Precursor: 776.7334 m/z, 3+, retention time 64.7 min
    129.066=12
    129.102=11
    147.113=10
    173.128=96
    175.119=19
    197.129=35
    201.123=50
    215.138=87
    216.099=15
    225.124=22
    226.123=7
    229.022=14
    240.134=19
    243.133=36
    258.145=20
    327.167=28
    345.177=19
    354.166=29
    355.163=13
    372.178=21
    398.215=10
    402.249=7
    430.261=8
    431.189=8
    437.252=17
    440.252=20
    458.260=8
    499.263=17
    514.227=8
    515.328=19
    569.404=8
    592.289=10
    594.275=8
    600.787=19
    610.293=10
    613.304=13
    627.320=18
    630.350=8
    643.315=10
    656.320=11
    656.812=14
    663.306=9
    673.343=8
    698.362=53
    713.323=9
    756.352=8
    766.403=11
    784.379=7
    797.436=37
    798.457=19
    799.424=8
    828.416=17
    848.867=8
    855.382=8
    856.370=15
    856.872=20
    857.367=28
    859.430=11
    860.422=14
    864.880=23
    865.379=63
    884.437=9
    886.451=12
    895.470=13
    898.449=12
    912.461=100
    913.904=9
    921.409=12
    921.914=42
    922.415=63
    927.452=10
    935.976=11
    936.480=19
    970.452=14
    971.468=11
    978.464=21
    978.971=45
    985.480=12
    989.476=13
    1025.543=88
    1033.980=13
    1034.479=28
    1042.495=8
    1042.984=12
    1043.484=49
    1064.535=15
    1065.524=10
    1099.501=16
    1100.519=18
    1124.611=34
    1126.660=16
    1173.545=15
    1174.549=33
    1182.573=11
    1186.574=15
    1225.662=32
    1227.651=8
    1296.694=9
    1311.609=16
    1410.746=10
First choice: SLGSLSQGSTNATVLDVAQTGGHK (confidence 0.99)
Modifications: none
Calculated monoisotopic mass: 2327.1717 Da
Share of listed intensity explained: 39%
Bonds covered: 17 of 23
Taxon: Homo sapiens
Neutral mass: 2327.178 Da
Stretches of unproven order: S1-L2, S6-Q7, G8-T10, G21-H23
Matched peaks:
m/z 129.102: y1-H2O
m/z 147.113: y1
m/z 173.128: a2
m/z 201.123: b2
m/z 216.099: internal-TGG
m/z 240.134: b3-H2O
m/z 258.145: b3
m/z 327.167: b4-H2O
m/z 345.177: b4
m/z 398.215: y4
m/z 440.252: b5-H2O
m/z 458.260: b5
m/z 499.263: y5
m/z 610.293: y6-NH3
m/z 627.320: y6
m/z 656.320: b7-NH3
m/z 673.343: b7
m/z 698.362: y7
m/z 797.436: y8
m/z 828.416: y17++
m/z 912.461: y9
m/z 927.452: y19-NH3++
m/z 935.976: y19++
m/z 936.480: y19++ iso1
m/z 1025.543: y10
m/z 1064.535: y22++
m/z 1124.611: y11
m/z 1186.574: b13-H2O
m/z 1225.662: y12
m/z 1296.694: y13
m/z 1410.746: y14
Likely co-fragmented peptide: EIELLC[Carbamidomethyl]QEHGQENDDLVQR, 3+, precursor 775.70. Ions: y1 175.119, b2 243.133, b3 372.178, y3 402.249, y4 515.328, y7 859.430, y10 1173.545

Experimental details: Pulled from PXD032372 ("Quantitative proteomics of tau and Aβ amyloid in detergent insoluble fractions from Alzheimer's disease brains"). The sample material stems from Homo sapiens. Enzyme used for proteolysis: trypsin. Mass spectrometer: Orbitrap Eclipse. Fragmentation method: HCD.